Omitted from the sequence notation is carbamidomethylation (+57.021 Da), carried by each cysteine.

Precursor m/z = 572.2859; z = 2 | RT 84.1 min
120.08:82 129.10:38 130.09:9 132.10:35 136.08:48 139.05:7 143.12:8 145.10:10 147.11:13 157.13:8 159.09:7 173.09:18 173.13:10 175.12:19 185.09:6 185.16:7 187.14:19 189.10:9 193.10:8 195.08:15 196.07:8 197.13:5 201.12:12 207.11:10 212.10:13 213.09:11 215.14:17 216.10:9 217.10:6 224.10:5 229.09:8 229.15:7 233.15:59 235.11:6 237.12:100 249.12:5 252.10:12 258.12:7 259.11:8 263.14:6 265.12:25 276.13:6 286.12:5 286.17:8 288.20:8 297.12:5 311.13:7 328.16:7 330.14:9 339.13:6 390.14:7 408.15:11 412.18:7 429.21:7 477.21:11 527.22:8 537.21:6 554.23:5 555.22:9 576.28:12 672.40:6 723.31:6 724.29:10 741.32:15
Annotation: y1 at 132.10 | y2 at 233.15 | b2 at 265.12 | b3 at 412.18 | b6 at 741.32 | y2-18 at 215.14 | y3-18 at 286.17 | b6-18 at 723.31 | b6-17 at 724.29 | a2 at 237.12 | int. AT-28 at 145.10 | int. AT at 173.09 | int. TN at 216.10 | int. NN at 229.09 | int. FT at 249.12 | int. NNV at 328.16 | int. TNN at 330.14 | int. TNNV at 429.21 | int. FTNN at 477.21 | imm F at 120.08 | imm Y at 136.08
Plausible peptides: {"TYFTNNVATL": "99%"}
Modifications: none
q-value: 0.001
Source protein: Titin (Ttn, A2ASS6)
Species: Mus musculus
Cleavage: one end was not made by the enzyme
Order taken from the database: T1-Y2, T4-N6, V7-A8

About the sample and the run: The origin of the sample is Mus musculus. Recorded for this sample: strain: C57BL/6J; material: quadriceps muscle; extract: multiplexed kinase inhibitor bead enrichment. The digesting enzyme was trypsin. Measured on Q Exactive HF (HCD).